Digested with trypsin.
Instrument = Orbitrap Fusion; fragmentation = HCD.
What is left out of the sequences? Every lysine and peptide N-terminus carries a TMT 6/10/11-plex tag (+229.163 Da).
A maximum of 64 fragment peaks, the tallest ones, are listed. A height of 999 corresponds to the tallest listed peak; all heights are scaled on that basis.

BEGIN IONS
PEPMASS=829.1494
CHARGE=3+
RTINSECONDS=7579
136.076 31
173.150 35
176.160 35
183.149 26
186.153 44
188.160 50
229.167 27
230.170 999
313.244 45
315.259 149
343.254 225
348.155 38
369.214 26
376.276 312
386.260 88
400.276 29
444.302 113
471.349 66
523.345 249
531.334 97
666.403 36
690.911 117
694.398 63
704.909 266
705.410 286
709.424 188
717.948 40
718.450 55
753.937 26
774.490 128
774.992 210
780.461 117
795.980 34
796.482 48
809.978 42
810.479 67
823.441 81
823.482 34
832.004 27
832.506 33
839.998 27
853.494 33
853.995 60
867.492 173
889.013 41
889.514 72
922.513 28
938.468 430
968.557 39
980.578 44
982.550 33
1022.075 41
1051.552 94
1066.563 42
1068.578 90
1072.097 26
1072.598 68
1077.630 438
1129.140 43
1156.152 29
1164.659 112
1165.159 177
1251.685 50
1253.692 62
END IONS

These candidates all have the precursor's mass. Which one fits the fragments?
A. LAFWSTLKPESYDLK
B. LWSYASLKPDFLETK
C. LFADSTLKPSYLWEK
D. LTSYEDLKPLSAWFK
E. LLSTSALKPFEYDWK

D.

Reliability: 99%
Labelled peaks:
mz,ion
376.276,y1
523.345,y2
709.424,y3
780.461,y4
867.492,y5
980.578,y6
1077.630,y7
717.948,y8++
774.490,y9++
832.004,y10++
1072.097,y14++
343.254,b1
444.302,b2
531.334,b3
694.398,b4
823.441,b5
938.468,b6
1051.552,b7
704.909,b8++
809.978,b10++
853.494,b11++
889.013,b12++
315.259,a1
666.403,a4
823.482,precursor-NH3+++
369.214,PLSA internal
471.349,LK internal
136.076,immonium Y
230.170,whole tag
705.410,b8++ isotope
718.450,y8++ isotope
774.992,y9++ isotope
810.479,b10++ isotope
832.506,y10++ isotope
853.995,b11++ isotope
889.514,b12++ isotope